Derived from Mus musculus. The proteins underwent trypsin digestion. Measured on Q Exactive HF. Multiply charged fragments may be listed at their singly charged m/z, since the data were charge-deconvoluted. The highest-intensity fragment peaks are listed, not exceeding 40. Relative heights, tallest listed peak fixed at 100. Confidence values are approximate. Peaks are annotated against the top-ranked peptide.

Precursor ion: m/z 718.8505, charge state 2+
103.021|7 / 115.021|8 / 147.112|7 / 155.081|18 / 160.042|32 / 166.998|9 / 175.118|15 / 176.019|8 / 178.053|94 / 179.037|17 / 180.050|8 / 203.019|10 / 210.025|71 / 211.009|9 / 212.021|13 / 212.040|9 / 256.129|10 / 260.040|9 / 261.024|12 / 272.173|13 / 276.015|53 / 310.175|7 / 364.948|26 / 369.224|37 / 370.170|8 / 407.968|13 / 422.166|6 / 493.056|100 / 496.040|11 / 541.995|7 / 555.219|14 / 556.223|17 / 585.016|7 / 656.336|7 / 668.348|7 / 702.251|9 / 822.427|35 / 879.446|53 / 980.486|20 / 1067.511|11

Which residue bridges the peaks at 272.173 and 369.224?
Subtraction gives 97.051, which matches the residue mass of proline (P) (97.053).

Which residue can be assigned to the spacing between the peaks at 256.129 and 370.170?
The gap is 114.041, which matches asparagine (N), residue mass 114.043.

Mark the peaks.
175.118 = y1, 272.173 = y2, 369.224 = y3, 668.348 = y6, 822.427 = y8, 879.446 = y9, 980.486 = y10, 155.081 = b2, 256.129 = b3, 370.170 = b4

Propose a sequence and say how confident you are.
PGTNSTGPGPMAPPR, probability 0.99

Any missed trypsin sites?
Missed sites: 0.